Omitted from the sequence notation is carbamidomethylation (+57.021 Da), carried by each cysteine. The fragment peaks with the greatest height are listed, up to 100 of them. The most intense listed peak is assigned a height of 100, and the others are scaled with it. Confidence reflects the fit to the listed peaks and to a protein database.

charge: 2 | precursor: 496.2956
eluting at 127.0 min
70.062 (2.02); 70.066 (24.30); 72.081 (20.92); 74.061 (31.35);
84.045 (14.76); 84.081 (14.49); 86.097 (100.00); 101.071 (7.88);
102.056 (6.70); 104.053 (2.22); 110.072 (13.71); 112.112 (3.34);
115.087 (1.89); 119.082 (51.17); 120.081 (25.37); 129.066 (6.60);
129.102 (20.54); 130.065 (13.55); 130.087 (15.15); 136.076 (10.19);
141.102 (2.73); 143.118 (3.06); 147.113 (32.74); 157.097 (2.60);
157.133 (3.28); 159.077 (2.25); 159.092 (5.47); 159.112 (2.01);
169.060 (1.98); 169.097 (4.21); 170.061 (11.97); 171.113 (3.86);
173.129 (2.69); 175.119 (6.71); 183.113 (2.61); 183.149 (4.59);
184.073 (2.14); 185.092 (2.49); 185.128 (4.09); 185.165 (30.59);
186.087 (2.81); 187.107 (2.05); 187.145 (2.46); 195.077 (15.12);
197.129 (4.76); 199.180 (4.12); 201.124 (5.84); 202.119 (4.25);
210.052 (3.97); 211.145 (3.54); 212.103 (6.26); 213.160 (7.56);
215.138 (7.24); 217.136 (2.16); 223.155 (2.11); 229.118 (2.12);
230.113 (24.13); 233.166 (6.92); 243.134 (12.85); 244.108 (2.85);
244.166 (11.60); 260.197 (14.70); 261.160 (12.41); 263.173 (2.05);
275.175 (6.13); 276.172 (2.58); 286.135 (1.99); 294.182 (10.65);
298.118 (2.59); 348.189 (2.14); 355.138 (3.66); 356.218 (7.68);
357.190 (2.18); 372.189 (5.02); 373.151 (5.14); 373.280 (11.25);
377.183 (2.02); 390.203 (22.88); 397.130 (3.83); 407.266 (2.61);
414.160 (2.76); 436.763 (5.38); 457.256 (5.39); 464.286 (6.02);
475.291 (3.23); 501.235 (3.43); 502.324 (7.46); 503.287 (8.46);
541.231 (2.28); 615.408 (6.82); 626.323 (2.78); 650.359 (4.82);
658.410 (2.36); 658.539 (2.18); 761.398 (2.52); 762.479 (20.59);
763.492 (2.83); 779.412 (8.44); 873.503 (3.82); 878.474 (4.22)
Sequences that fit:
1. TQFLELLK (prob. 98%)
Chemical formula: C47H78N10O13 | Monoisotopic mass: 990.5750 Da | Intensity explained: 47% | Measured neutral mass: 990.577 Da
Annotated peaks:
L/I immonium 86.097
y1 147.113
a1 74.061
F immonium 120.081
b2 230.113
FLE internal 390.203
y6 762.479
y1-H2O 129.102
y1-NH3 130.087
E-H2O immonium 84.045
y2 260.197
K-NH3 immonium 84.081
y3 373.280
FLEL internal 503.287
Q immonium 101.071
LEL internal 356.218
y4 502.324
y5 615.408
E immonium 102.056
b2-H2O 212.103
y7-H2O++ 436.763
a2 202.119
y7-NH3 873.503
b3 377.183
Likely interfering peptide: IVEWGLFK (2+, m/z 496.29): b2 213.160, y2 294.182, y3 407.266, y4 464.286, y6 779.412, y7 878.474

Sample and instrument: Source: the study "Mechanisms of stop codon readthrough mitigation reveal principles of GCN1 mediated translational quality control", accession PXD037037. The study's record names Caenorhabditis elegans and Homo sapiens. The digestion used trypsin. Acquired on Q Exactive HF with HCD.